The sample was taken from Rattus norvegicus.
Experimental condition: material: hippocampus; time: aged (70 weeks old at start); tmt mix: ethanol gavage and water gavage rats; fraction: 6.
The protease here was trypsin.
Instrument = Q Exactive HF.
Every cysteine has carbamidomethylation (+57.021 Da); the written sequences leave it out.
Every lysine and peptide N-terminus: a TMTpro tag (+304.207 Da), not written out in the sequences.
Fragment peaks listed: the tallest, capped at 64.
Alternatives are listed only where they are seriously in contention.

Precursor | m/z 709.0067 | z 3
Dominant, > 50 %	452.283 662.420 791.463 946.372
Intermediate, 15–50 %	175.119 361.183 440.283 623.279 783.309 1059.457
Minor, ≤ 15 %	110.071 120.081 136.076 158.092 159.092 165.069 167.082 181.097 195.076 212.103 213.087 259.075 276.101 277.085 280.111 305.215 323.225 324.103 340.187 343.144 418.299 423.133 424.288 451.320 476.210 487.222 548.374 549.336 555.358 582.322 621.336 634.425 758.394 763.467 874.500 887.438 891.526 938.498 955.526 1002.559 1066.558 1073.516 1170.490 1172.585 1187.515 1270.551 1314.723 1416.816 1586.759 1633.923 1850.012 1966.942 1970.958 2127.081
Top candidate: FPLEM(ox)QIYCFDADR - 0.99
Explained intensity: 75%
Protein match: Receptor-type tyrosine-protein phosphatase zeta (Ptprz1, Q62656)
Taxon: Rattus norvegicus
Neutral mass: 2123.998 Da
Order not shown by the fragments: A12-D13
Ions assigned:
  175.12 y1
  361.18 y3
  181.10 y3²⁺
  476.21 y4
  623.28 y5
  783.31 y6
  946.37 y7
  1059.46 y8
  1187.52 y9
  452.28 b1
  549.34 b2
  662.42 b3
  791.46 b4
  938.50 b5
  1066.56 b6
  158.09 y1-NH3
  1170.49 y9-NH3
  1270.55 y10-CH4SO
  874.50 b5-CH4SO
  1002.56 b6-CH4SO
  424.29 a1
  634.43 a3
  763.47 a4
  259.08 int EM(ox)-H2O
  276.10 int M(ox)Q
  277.09 int EM(ox)
  324.10 int YC
  340.19 int PLE
  423.13 int CFD
  487.22 int PLEM(ox)
  120.08 imm(F)
  136.08 imm(Y)
  305.22 cleaved tag